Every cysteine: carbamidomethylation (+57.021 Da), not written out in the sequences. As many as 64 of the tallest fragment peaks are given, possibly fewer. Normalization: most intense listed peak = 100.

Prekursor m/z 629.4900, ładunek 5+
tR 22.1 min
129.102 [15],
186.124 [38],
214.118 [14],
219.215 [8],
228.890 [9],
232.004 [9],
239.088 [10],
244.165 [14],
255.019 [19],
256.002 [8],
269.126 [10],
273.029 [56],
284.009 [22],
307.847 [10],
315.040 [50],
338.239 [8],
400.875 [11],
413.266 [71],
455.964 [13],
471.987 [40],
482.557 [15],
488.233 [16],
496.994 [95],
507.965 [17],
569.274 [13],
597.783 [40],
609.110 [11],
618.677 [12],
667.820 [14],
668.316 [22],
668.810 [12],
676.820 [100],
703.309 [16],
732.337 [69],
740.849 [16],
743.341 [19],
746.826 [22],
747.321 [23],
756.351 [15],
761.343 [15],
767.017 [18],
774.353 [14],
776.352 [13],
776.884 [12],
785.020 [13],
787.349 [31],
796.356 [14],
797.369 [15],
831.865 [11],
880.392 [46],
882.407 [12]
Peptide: NVKEDSTADDSKDSVAQGTTNVHSSEHAGR selected as M+1 (confidence 90%)
PTMs: none
Formula: C124H200N42O54
Calculated monoisotopic mass: 3141.4195 Da
Matched intensity: 44%
Order taken from the database: N1-V2, K3-T7, A8-D13, G18-T19, T20-V22, E26-R30
Peaks accounted for: a2 at 186.124; b2 at 214.118; y5 at 569.274; y11(2+) at 597.783; y13-H2O(2+) at 667.820; y13-NH3(2+) at 668.316; y13(2+) at 676.820; b13(2+) at 703.309; y14-NH3(2+) at 732.337; y14(2+) at 740.849; y7 at 743.341; b14(2+) at 746.826; b7-H2O at 756.351; b7 at 774.353; y15(2+) at 776.352; b15-H2O(2+) at 787.349; b15(2+) at 796.356; b16(2+) at 831.865; y8 at 880.392

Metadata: The sample was sourced from Homo sapiens. Protease: trypsin. Which fragmentation method? HCD.